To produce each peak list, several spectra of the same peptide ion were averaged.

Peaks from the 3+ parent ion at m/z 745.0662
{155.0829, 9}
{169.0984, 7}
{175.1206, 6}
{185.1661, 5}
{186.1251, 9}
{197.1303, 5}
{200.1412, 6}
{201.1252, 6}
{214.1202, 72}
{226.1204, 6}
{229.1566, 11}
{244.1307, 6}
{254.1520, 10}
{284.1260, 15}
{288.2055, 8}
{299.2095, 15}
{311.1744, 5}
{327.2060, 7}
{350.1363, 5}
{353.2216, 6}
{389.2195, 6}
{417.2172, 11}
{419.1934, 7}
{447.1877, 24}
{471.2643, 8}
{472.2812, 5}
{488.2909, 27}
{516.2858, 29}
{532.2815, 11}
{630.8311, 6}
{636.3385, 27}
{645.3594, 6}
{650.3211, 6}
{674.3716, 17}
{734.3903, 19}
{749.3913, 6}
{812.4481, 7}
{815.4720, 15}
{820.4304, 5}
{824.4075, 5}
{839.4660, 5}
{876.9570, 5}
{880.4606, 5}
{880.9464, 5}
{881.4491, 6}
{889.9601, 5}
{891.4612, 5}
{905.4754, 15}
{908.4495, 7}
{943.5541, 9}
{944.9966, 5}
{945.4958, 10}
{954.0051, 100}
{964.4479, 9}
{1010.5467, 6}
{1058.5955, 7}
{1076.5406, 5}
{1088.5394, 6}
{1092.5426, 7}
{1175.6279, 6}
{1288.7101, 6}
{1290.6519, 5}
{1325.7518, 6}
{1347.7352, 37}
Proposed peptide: GGVIPGEYIPAVDKGIQEQLK, carrying a sodium ion in place of a proton (+21.982 Da) at an undetermined site (fairly confident, 90%)
Source protein: Elongation factor G (fusA, P0A6M8)
Fragment ions: {"y5": 645.3594, "y7": 815.4720, "y8": 943.5541, "y8(2+)": 472.2812, "y12": 1347.7352, "y12(2+)": 674.3716, "y14(2+)": 812.4481, "y15(2+)": 876.9570, "y16(2+)": 905.4754, "y17(2+)": 954.0051, "y18(2+)": 1010.5467, "b3": 214.1202, "b4": 327.2060, "b13": 1290.6519, "y9-NH3(2+)": 532.2815, "y17-H2O(2+)": 944.9966, "y17-NH3(2+)": 945.4958, "a3": 186.1251, "a4": 299.2095, "internal-PG": 155.0829, "internal-PA": 169.0984, "internal-PGE": 284.1260, "internal-GEY": 350.1363, "internal-PGEY": 447.1877}

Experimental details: Taxonomy: Escherichia coli. Ion dissociation was performed by HCD.